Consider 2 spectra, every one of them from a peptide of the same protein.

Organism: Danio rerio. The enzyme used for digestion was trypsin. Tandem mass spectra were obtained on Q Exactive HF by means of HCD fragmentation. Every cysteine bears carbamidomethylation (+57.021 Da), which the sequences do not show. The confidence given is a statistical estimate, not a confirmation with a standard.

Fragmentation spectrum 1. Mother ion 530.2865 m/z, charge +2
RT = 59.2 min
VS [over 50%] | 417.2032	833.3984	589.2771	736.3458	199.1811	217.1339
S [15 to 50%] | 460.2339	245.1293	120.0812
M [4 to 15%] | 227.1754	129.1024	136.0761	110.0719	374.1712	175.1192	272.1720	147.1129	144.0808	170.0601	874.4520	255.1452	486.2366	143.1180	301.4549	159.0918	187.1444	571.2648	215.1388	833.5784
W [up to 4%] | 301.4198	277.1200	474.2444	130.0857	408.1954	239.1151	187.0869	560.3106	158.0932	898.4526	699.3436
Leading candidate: LLPFEGMPR (firm, 99%)
Marked peaks: [(417.2032, "y7++"), (833.3984, "y7"), (589.2771, "y5"), (736.3458, "y6"), (199.1811, "a2"), (217.1339, "PF-CO internal"), (460.2339, "y4"), (245.1293, "PF internal"), (120.0812, "immonium F"), (227.1754, "b2"), (374.1712, "PFE internal"), (175.1192, "y1"), (272.1720, "y2"), (255.1452, "y2-NH3"), (571.2648, "y5-H2O"), (277.1200, "FE internal"), (408.1954, "y7-H2O++"), (158.0932, "y1-NH3")]

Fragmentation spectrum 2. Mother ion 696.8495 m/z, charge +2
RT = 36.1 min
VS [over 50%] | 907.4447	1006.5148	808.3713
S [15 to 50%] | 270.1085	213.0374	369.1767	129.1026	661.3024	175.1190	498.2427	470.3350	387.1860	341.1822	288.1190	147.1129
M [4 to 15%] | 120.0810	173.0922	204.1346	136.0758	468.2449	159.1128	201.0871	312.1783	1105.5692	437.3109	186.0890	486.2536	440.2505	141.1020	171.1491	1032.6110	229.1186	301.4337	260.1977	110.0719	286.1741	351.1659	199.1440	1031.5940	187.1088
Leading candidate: EASVVVFYGEHR (firm, 99%)
Marked peaks: [(907.4447, "y7"), (1006.5148, "y8"), (808.3713, "y6"), (270.1085, "b3-H2O"), (369.1767, "b4-H2O"), (661.3024, "y5"), (175.1190, "y1"), (498.2427, "y4"), (387.1860, "b4"), (288.1190, "b3"), (120.0810, "immonium F"), (173.0922, "a2"), (136.0758, "immonium Y"), (468.2449, "b5-H2O"), (159.1128, "SV-CO internal"), (201.0871, "b2"), (312.1783, "y2"), (1105.5692, "y9"), (486.2536, "b5"), (171.1491, "VV-CO internal"), (110.0719, "immonium H"), (286.1741, "SVV internal"), (199.1440, "VV internal"), (187.1088, "SV internal")]

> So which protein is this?
Amine oxidase (aoc2, A0A8M1N4I9).

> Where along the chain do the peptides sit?
EASVVVFYGEHR (118-129), LLPFEGMPR (200-208).

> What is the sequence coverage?
21 of 754 residues covered (3%).